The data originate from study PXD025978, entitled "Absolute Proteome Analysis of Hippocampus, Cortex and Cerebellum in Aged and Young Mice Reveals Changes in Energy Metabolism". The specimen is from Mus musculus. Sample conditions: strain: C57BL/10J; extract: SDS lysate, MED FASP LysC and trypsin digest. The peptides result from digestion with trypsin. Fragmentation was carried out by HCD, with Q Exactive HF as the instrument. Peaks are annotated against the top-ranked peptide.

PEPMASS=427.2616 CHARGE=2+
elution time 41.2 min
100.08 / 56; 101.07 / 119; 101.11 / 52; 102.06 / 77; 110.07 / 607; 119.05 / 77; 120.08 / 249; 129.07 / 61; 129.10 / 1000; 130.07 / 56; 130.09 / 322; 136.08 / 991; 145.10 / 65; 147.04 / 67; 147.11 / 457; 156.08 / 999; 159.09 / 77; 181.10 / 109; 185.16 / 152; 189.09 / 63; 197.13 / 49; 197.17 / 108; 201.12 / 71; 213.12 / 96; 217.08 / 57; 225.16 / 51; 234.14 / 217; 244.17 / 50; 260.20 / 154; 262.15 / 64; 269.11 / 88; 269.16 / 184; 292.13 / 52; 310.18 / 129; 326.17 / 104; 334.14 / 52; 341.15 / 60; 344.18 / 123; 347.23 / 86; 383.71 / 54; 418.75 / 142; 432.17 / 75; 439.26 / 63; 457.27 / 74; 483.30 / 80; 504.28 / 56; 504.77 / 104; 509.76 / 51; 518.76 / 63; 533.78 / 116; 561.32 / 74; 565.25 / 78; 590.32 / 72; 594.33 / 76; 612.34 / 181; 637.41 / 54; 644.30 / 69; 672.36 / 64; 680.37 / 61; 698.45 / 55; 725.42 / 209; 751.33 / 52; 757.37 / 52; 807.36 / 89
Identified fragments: 156.08 (y1+); 110.07 (imm H); 725.42 (y6+); 269.16 (y2+); 612.34 (y5+); 418.75 (parent-NH3++); 344.18 (int LET); 326.17 (int LET-H2O); 483.30 (y4+); 102.06 (imm E); 594.33 (y5-H2O+); 457.27 (int LETL); 698.45 (b6+); 101.11 (a1+); 225.16 (b2-NH3+)
Match: KLETLLH
Conf.: 98%
Also possible: none
Monoisotopic mass: 852.5069 Da; Precursor error: +2.0 ppm; Share of listed intensity explained: 32%; Bonds covered: 5 of 6; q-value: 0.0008; Measured neutral mass: 852.509 Da